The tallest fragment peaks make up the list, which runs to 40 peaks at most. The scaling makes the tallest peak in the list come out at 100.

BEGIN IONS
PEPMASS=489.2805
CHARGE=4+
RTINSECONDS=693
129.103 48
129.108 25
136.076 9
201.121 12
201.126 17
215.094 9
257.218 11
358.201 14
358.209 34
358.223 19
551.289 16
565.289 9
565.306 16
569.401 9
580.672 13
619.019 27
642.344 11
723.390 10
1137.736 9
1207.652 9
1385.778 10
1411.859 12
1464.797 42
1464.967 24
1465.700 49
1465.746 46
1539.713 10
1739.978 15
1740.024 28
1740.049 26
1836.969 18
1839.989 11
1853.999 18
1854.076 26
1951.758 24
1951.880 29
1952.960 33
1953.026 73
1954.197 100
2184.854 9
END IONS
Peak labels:
129.103 y1-H2O
358.209 y3
565.306 y9++
580.672 y14+++
619.019 y15+++
1385.778 y11
1740.024 y14
Candidate peptides:
* VDIKLKQWTDKQLPNK: 0.90
Modifications: none; Formula: C89H148N24O25; Calculated mass: 1953.1047 Da; Precursor mass error: -6.1 ppm; Explained intensity: 19%; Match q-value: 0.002; Source protein: Dynamin-like GTPase OPA1, mitochondrial (OPA1, O60313); Taxon: Homo sapiens; Order not shown by the fragments: I3-L5, K6-Q7, W8-L13, P14-K16

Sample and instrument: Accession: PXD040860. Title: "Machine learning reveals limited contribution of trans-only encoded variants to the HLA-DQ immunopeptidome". The sample was obtained from Homo sapiens. Recorded for this sample: run type: fraction series; strain: IHW09004; material: HLA-homozygous B lymphoblastoid cells; medium: RPMI with 15% fetal bovine serum and sodium pyruvate; extract: HLA-DQ-bound peptides (SPVL3 antibody affinity eluate); fraction: RP-HPLC fraction 20. Undigested sample; no protease applied. Acquired on TripleTOF 5600.